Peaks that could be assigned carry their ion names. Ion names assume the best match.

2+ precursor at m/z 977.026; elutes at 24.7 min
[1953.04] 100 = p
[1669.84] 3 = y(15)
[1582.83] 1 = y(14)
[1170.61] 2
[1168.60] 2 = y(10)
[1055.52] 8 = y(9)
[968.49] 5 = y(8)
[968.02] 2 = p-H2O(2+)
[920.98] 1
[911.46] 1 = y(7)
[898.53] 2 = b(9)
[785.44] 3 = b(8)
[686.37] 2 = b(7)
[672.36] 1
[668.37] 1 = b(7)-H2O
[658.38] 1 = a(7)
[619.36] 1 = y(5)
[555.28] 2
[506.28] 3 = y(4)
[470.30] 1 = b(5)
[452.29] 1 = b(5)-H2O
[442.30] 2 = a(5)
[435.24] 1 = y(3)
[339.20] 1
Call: IGLSVSEVISGYEIAC[+57.0215]KK [99%]
Modifications: carbamidomethylation on C16 | Chemical formula: C86H145N21O28S | Monoisotopic mass: 1952.0289 Da | Backbone bonds with an ion: 11 of 17 | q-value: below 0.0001 | Measured neutral mass: 1952.037 Da

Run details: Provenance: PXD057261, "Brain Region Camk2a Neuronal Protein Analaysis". Origin (species): Mus musculus. Camk2a+ excitatory neurons in mice were labelled in vivo with a cell-type-specific BONCAT tool (mutant PheRS expressed under Camk2a-Cre), brain regions were dissected, and labelled nascent proteins were enriched and analysed by LC-MS. These runs compare cortex from a BONCAT transgenic mouse with a wild-type background control to identify labelled neuronal proteins. The sample: extract: BONCAT-labelled protein enrichment (DBCO beads). The proteins underwent trypsin digestion. Acquisition was done on timsTOF Pro.